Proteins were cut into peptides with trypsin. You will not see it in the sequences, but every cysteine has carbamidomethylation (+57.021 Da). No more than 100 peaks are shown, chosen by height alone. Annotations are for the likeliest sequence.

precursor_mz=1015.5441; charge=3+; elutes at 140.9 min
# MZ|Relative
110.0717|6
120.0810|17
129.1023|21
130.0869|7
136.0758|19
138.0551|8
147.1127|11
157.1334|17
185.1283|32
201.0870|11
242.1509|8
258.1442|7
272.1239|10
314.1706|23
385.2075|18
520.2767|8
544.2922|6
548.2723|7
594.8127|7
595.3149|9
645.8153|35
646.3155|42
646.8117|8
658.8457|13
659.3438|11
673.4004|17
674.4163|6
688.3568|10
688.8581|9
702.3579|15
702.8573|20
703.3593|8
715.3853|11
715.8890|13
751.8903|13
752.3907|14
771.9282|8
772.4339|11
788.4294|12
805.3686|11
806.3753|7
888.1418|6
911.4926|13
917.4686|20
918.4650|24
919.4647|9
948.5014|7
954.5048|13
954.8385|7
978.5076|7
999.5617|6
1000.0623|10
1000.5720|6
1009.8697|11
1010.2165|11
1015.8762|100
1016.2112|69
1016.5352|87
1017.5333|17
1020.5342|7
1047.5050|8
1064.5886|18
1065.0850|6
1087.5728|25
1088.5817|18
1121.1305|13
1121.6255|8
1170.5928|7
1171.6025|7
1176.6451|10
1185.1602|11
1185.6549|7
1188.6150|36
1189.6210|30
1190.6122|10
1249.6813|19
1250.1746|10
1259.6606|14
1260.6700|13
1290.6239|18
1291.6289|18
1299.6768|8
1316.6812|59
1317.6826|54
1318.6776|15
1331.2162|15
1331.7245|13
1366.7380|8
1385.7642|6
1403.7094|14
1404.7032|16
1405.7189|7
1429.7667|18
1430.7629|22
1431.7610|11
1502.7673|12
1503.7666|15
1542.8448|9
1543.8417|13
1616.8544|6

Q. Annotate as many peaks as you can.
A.
147.1127 y1
673.4004 y5
788.4294 y6
917.4686 y7
1087.5728 y9
544.2922 y9^2
1188.6150 y10
594.8127 y10^2
1259.6606 y11
1316.6812 y12
658.8457 y12^2
1429.7667 y13
715.3853 y13^2
1542.8448 y14
771.9282 y14^2
999.5617 y18^2
1430.7629 y25^2
185.1283 b2
314.1706 b3
385.2075 b4
548.2723 b5
805.3686 b7
918.4650 b8
1047.5050 b9
1290.6239 b11
645.8153 b11^2
1403.7094 b12
702.3579 b12^2
1502.7673 b13
751.8903 b13^2
1064.5886 b20^2
129.1023 y1-H2O
130.0869 y1-NH3
258.1442 y2-H2O
1171.6025 y10-NH3
157.1334 a2
520.2767 a5
1009.8697 parent-NH3^3
201.0870 int. AE
242.1509 int. QI
272.1239 int. AEA
136.0758 Imm-Y
595.3149 y10^2 13C
646.3155 b11^2 13C
646.8117 b11^2 13C2
659.3438 y12^2 13C
702.8573 b12^2 13C
703.3593 b12^2 13C2
715.8890 y13^2 13C
752.3907 b13^2 13C
772.4339 y14^2 13C
806.3753 b7 13C
919.4647 b8 13C
1000.0623 y18^2 13C
1000.5720 y18^2 13C2
1065.0850 b20^2 13C
1088.5817 y9 13C
1189.6210 y10 13C
1260.6700 y11 13C
1291.6289 b11 13C
1317.6826 y12 13C
1318.6776 y12 13C2
1404.7032 b12 13C
1503.7666 b13 13C
1543.8417 y14 13C

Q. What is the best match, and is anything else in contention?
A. LAEAYEQIEKDLVLLGATAVEDRLQEK
Confidence: firm
Not ruled out: none found